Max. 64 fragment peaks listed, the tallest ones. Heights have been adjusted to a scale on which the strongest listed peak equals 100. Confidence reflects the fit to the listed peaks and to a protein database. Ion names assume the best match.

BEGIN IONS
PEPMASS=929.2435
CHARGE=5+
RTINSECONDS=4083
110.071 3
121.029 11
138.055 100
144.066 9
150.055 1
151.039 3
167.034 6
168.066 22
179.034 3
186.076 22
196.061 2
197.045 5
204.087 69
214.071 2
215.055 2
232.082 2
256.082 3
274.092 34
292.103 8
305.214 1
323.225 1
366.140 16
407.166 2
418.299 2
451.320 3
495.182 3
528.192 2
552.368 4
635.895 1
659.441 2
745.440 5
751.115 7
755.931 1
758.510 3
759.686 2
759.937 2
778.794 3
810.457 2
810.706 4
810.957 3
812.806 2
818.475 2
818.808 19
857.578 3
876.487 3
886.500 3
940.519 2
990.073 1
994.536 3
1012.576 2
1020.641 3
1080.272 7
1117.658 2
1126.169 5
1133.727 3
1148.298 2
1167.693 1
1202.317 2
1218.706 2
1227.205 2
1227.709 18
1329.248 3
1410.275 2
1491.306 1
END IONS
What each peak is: nothing assigned
Sequence: no reliable match
Neutral mass: 4641.181 Da

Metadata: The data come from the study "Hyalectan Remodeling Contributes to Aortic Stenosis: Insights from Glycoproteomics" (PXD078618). This one is from Homo sapiens. The sample: material: aortic valve leaflet; extract: guanidine HCl extract, glycopeptide enriched (HILIC-Z); multiplexed groups: control valve, noncalcified and calcified regions of diseased valve, pooled reference. The enzyme used for digestion was trypsin. These are HCD spectra acquired on Orbitrap Ascend.